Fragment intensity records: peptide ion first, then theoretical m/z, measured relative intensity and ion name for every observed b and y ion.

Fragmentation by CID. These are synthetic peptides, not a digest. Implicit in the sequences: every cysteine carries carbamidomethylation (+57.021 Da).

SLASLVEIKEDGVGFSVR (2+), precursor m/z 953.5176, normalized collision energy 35
272.160 / 12 [b3]
274.187 / 2 [y2]
359.193 / 24 [b4]
361.219 / 69 [y3]
471.287 / 12 [b9++]
472.277 / 48 [b5]
483.238 / 15 [y9++]
508.288 / 71 [y4]
547.285 / 20 [y10++]
565.309 / 275 [y5]
571.345 / 64 [b6]
593.322 / 55 [b11++]
603.828 / 42 [y11++]
664.378 / 100 [y6]
668.349 / 38 [y12++]
671.367 / 8 [b13++]
699.877 / 10 [b14++]
700.388 / 140 [b7]
717.883 / 96 [y13++]
721.399 / 1000 [y7]
773.412 / 26 [b15++]
774.425 / 87 [y14++]
813.472 / 82 [b8]
817.941 / 148 [y15++]
836.426 / 354 [y8]
853.460 / 244 [y16++]
866.462 / 25 [b17++]
941.567 / 57 [b9]
965.469 / 611 [y9]
1070.609 / 148 [b10]
1093.564 / 963 [y10]
1185.636 / 449 [b11]
1206.648 / 543 [y11]
1242.658 / 36 [b12]
1335.690 / 680 [y12]
1341.726 / 72 [b13]
1398.747 / 37 [b14]
1434.759 / 333 [y13]
1545.816 / 50 [b15]
1547.843 / 39 [y14]
1632.848 / 20 [b16]
1634.875 / 23 [y15]
1705.912 / 10 [y16]
1731.916 / 43 [b17]
1818.996 / 1 [y17]

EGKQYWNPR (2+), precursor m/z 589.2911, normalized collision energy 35
175.119 / 34 [y1]
187.071 / 3 [b2]
222.116 / 23 [b4++]
272.172 / 495 [y2]
315.166 / 56 [b3]
368.182 / 14 [y5++]
386.215 / 471 [y3]
396.687 / 6 [b6++]
432.212 / 43 [y6++]
443.225 / 177 [b4]
496.259 / 454 [y7++]
502.235 / 22 [b8++]
524.770 / 655 [y8++]
572.294 / 1000 [y4]
606.288 / 99 [b5]
735.357 / 984 [y5]
792.367 / 96 [b6]
863.416 / 829 [y6]
906.410 / 60 [b7]
991.511 / 9 [y7]
1003.463 / 26 [b8]
1048.532 / 12 [y8]

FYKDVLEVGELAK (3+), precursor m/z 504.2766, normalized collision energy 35
147.113 / 5 [y1]
166.121 / 1 [y3++]
218.150 / 32 [y2]
259.153 / 7 [y5++]
308.687 / 222 [y6++]
311.139 / 66 [b2]
327.168 / 19 [b5++]
331.234 / 91 [y3]
373.208 / 84 [y7++]
383.710 / 339 [b6++]
429.750 / 49 [y8++]
439.234 / 106 [b3]
448.232 / 491 [b7++]
460.277 / 78 [y4]
479.284 / 5 [y9++]
497.766 / 133 [b8++]
517.298 / 1000 [y5]
526.277 / 32 [b9++]
554.261 / 17 [b4]
590.798 / 28 [b10++]
600.845 / 161 [y11++]
616.366 / 715 [y6]
647.340 / 13 [b11++]
653.329 / 214 [b5]
682.377 / 107 [y12++]
682.858 / 107 [b12++]
745.409 / 503 [y7]
766.413 / 239 [b6]
858.493 / 7 [y8]
895.456 / 344 [b7]
994.524 / 5 [b8]
1051.546 / 1 [b9]
1072.589 / 2 [y10]
1180.589 / 4 [b10]

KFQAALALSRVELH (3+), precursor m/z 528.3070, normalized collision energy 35
156.077 / 80 [y1]
238.137 / 1 [b4++]
249.140 / 1 [y4++]
269.161 / 130 [y2]
273.655 / 2 [b5++]
276.171 / 44 [b2]
327.190 / 7 [y5++]
330.197 / 5 [b6++]
365.716 / 6 [b7++]
370.706 / 8 [y6++]
398.203 / 15 [y3]
404.229 / 11 [b3]
422.258 / 3 [b8++]
427.248 / 25 [y7++]
462.767 / 33 [y8++]
465.774 / 1 [b9++]
475.266 / 10 [b4]
497.272 / 18 [y4]
519.309 / 35 [y9++]
543.825 / 36 [b10++]
546.303 / 22 [b5]
554.827 / 58 [y10++]
590.346 / 101 [y11++]
593.359 / 38 [b11++]
653.373 / 19 [y5]
654.375 / 307 [y12++]
657.880 / 272 [b12++]
659.388 / 38 [b6]
714.422 / 582 [b13++]
727.909 / 1000 [y13++]
730.425 / 39 [b7]
740.405 / 61 [y6]
843.509 / 10 [b8]
853.489 / 47 [y7]
924.526 / 60 [y8]
930.541 / 2 [b9]
1037.610 / 18 [y9]
1086.642 / 1 [b10]
1108.647 / 14 [y10]
1179.684 / 15 [y11]
1185.710 / 1 [b11]
1314.753 / 1 [b12]

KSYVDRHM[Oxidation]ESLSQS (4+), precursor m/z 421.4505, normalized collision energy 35
190.102 / 1 [b3++]
216.134 / 10 [b2]
234.108 / 3 [y2]
250.470 / 1 [b6+++]
321.140 / 2 [y3]
345.168 / 7 [b8+++]
364.170 / 9 [y9+++]
375.201 / 10 [b6++]
379.198 / 3 [b3]
402.512 / 23 [y10+++]
417.193 / 3 [b10+++]
434.225 / 6 [y4]
435.535 / 12 [y11+++]
443.730 / 64 [b7++]
454.887 / 101 [b11+++]
478.266 / 241 [b4]
483.898 / 488 [b12+++]
489.889 / 103 [y12+++]
517.248 / 127 [b8++]
518.900 / 44 [y13+++]
521.257 / 1000 [y5]
526.584 / 412 [b13+++]
581.769 / 4 [b9++]
593.293 / 41 [b5]
603.264 / 2 [y10++]
625.285 / 15 [b10++]
650.299 / 1 [y6]
681.827 / 40 [b11++]
725.343 / 22 [b12++]
734.330 / 4 [y12++]
749.394 / 1 [b6]
886.453 / 1 [b7]
934.393 / 1 [y8]

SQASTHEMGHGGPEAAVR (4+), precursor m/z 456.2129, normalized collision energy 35
173.116 / 10 [y3++]
175.119 / 157 [y1]
208.634 / 32 [y4++]
216.098 / 792 [b2]
273.156 / 2 [y5++]
274.187 / 58 [y2]
287.135 / 106 [b3]
298.491 / 59 [y9+++]
306.640 / 64 [b6++]
321.682 / 288 [y6++]
345.224 / 143 [y3]
350.193 / 35 [y7++]
356.151 / 12 [b10+++]
361.178 / 22 [y11+++]
371.162 / 35 [b7++]
374.167 / 16 [b4]
375.158 / 26 [b11+++]
378.704 / 154 [y8++]
394.165 / 42 [b12+++]
404.193 / 46 [y12+++]
416.262 / 163 [y4]
426.516 / 29 [b13+++]
436.682 / 40 [b8++]
449.879 / 257 [y13+++]
465.193 / 13 [b9++]
469.530 / 82 [b14+++]
475.744 / 49 [y10++]
483.561 / 175 [y14+++]
493.209 / 91 [b15+++]
512.572 / 1000 [y15+++]
516.888 / 4 [b16+++]
533.722 / 78 [b10++]
541.264 / 197 [y11++]
545.304 / 37 [y5]
549.911 / 11 [b17+++]
562.233 / 81 [b11++]
578.937 / 127 [y17+++]
590.744 / 125 [b12++]
605.785 / 284 [y12++]
612.274 / 6 [b6]
642.357 / 71 [y6]
674.315 / 44 [y13++]
699.378 / 40 [y7]
703.791 / 60 [b14++]
724.839 / 25 [y14++]
756.400 / 84 [y8]
768.355 / 7 [y15++]
774.828 / 16 [b16++]
824.363 / 1 [b17++]
872.357 / 2 [b8]

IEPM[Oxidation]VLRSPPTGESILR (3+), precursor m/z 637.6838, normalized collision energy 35
201.147 / 1 [y3++]
243.134 / 75 [b2]
288.203 / 1 [y2]
309.184 / 1 [y5++]
340.187 / 2 [b3]
388.219 / 2 [y7++]
401.287 / 4 [y3]
428.241 / 13 [b7++]
471.758 / 16 [b8++]
485.272 / 57 [y9++]
487.222 / 6 [b4]
488.319 / 8 [y4]
520.284 / 38 [b9++]
528.788 / 34 [y10++]
568.810 / 9 [b10++]
586.291 / 13 [b5]
606.838 / 34 [y11++]
617.362 / 25 [y5]
619.334 / 51 [b11++]
647.845 / 4 [b12++]
663.380 / 38 [y12++]
674.383 / 14 [y6]
699.375 / 13 [b6]
712.915 / 29 [y13++]
755.882 / 4 [b14++]
775.431 / 11 [y7]
786.432 / 19 [y14++]
812.424 / 3 [b15++]
834.959 / 1000 [y15++]
855.476 / 22 [b7]
868.966 / 6 [b16++]
872.484 / 43 [y8]
899.480 / 15 [y16++]
942.508 / 28 [b8]
969.536 / 9 [y9]
1039.560 / 1 [b9]
1056.568 / 10 [y10]
1136.613 / 1 [b10]
1237.661 / 1 [b11]
1294.682 / 1 [b12]
1325.754 / 1 [y12]

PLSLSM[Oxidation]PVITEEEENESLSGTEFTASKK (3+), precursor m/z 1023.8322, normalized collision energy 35
298.176 / 17 [b3]
362.240 / 5 [y3]
411.260 / 28 [b4]
433.277 / 12 [y4]
456.245 / 19 [y8++]
498.292 / 28 [b5]
528.272 / 6 [y10++]
534.325 / 13 [y5]
584.814 / 21 [y11++]
628.330 / 27 [y12++]
645.328 / 50 [b6]
681.393 / 49 [y6]
742.380 / 10 [b7]
749.873 / 38 [y14++]
810.436 / 33 [y7]
814.394 / 45 [y15++]
841.449 / 66 [b8]
878.915 / 33 [y16++]
911.483 / 58 [y8]
943.437 / 68 [y17++]
954.533 / 88 [b9]
968.505 / 174 [y9]
1055.537 / 164 [y10]
1055.581 / 164 [b10]
1058.482 / 122 [y19++]
1115.024 / 47 [y20++]
1164.558 / 23 [y21++]
1168.621 / 43 [y11]
1184.623 / 33 [b11]
1213.084 / 1000 [y22++]
1255.653 / 107 [y12]
1286.602 / 183 [y23++]
1313.666 / 40 [b12]
1384.695 / 30 [y13]
1386.660 / 114 [y25++]
1430.176 / 459 [y26++]
1442.708 / 18 [b13]
1462.192 / 8 [b27++]
1486.718 / 27 [y27++]
1498.738 / 9 [y14]
1571.751 / 14 [b14]
1627.781 / 15 [y15]
1685.794 / 6 [b15]
1756.824 / 9 [y16]
1885.866 / 2 [y17]
1901.868 / 8 [b17]

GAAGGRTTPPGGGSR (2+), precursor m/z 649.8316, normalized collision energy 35
257.124 / 12 [b4]
262.151 / 16 [y2]
314.146 / 29 [b5]
314.164 / 29 [y7++]
319.172 / 21 [y3]
376.194 / 18 [y4]
385.201 / 67 [b9++]
415.212 / 11 [y9++]
433.215 / 26 [y5]
470.247 / 126 [b6]
490.749 / 13 [b12++]
493.262 / 29 [y10++]
521.773 / 56 [y11++]
530.268 / 34 [y6]
550.284 / 36 [y12++]
585.802 / 125 [y13++]
621.321 / 57 [y14++]
627.321 / 1000 [y7]
672.342 / 195 [b8]
728.369 / 120 [y8]
829.416 / 261 [y9]
923.469 / 37 [b11]
980.491 / 56 [b12]
1037.512 / 18 [b13]
1099.560 / 14 [y12]
1124.544 / 63 [b14]

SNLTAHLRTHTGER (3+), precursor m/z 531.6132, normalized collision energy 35
152.584 / 1 [y2++]
175.119 / 27 [y1]
181.095 / 3 [y3++]
202.082 / 165 [b2]
300.148 / 5 [y5++]
304.162 / 2 [y2]
312.659 / 5 [b6++]
315.166 / 44 [b3]
361.183 / 16 [y3]
416.214 / 29 [b4]
428.723 / 97 [y7++]
447.251 / 44 [b8++]
462.231 / 38 [y4]
485.265 / 110 [y8++]
487.251 / 22 [b5]
497.775 / 19 [b9++]
553.794 / 224 [y9++]
566.305 / 40 [b10++]
589.313 / 252 [y10++]
599.290 / 16 [y5]
616.828 / 7 [b11++]
624.310 / 22 [b6]
639.837 / 1000 [y11++]
645.339 / 20 [b12++]
696.379 / 630 [y12++]
700.337 / 27 [y6]
709.860 / 75 [b13++]
737.394 / 19 [b7]
753.400 / 33 [y13++]
856.438 / 1 [y7]
893.495 / 6 [b8]
994.543 / 1 [b9]
1106.581 / 1 [y9]

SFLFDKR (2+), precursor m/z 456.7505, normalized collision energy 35
175.119 / 100 [y1]
235.108 / 421 [b2]
283.158 / 22 [y4++]
303.214 / 1000 [y2]
339.700 / 579 [y5++]
348.192 / 192 [b3]
369.695 / 1 [b6++]
413.235 / 147 [y6++]
418.241 / 156 [y3]
495.260 / 33 [b4]
565.309 / 605 [y4]
610.287 / 292 [b5]
678.393 / 670 [y5]
738.382 / 2 [b6]
825.462 / 3 [y6]

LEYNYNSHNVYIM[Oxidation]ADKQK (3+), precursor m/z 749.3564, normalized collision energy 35
243.134 / 43 [b2]
275.171 / 10 [y2]
295.169 / 3 [y5++]
368.687 / 8 [y6++]
403.266 / 47 [y3]
406.197 / 16 [b3]
425.229 / 12 [y7++]
506.760 / 22 [y8++]
511.222 / 4 [b8++]
518.293 / 13 [y4]
520.240 / 18 [b4]
556.294 / 8 [y9++]
568.244 / 10 [b9++]
589.330 / 34 [y5]
613.316 / 17 [y10++]
617.778 / 31 [b10++]
681.845 / 44 [y11++]
683.304 / 31 [b5]
699.310 / 36 [b11++]
725.361 / 82 [y12++]
736.366 / 65 [y6]
755.852 / 8 [b12++]
782.383 / 135 [y13++]
797.346 / 6 [b6]
829.369 / 25 [b13++]
849.450 / 59 [y7]
863.914 / 237 [y14++]
864.888 / 25 [b14++]
884.378 / 6 [b7]
920.936 / 321 [y15++]
922.401 / 47 [b15++]
986.449 / 11 [b16++]
1002.468 / 1000 [y16++]
1012.513 / 48 [y8]
1021.437 / 7 [b8]
1050.478 / 41 [b17++]
1066.989 / 96 [y17++]
1111.582 / 7 [y9]
1135.480 / 8 [b9]
1225.625 / 12 [y10]
1234.549 / 26 [b10]
1362.683 / 3 [y11]
1397.612 / 14 [b11]
1449.715 / 2 [y12]
1510.696 / 9 [b12]
1563.758 / 1 [y13]
1657.732 / 1 [b13]
1728.769 / 1 [b14]
1843.796 / 1 [b15]

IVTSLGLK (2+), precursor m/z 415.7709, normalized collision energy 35
147.113 / 3 [y1]
213.160 / 286 [b2]
259.171 / 1 [y5++]
260.197 / 3 [y2]
309.695 / 2 [y6++]
314.207 / 16 [b3]
317.218 / 12 [y3]
359.229 / 4 [y7++]
401.239 / 3 [b4]
430.302 / 7 [y4]
514.324 / 7 [b5]
517.334 / 28 [y5]
571.345 / 2 [b6]
618.382 / 1000 [y6]
684.429 / 7 [b7]
717.451 / 44 [y7]

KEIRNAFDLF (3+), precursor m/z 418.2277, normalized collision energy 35
166.086 / 424 [y1]
186.118 / 1 [b3++]
258.145 / 1 [b2]
264.169 / 1 [b4++]
279.170 / 16 [y2]
321.190 / 23 [b5++]
356.709 / 13 [b6++]
371.229 / 1 [b3]
394.197 / 5 [y3]
430.243 / 26 [b7++]
487.756 / 153 [b8++]
498.269 / 1 [y8++]
527.330 / 2 [b4]
544.298 / 1000 [b9++]
562.790 / 4 [y9++]
612.303 / 1 [y5]
641.373 / 1 [b5]
712.410 / 1 [b6]
726.346 / 1 [y6]
859.478 / 1 [b7]
974.505 / 1 [b8]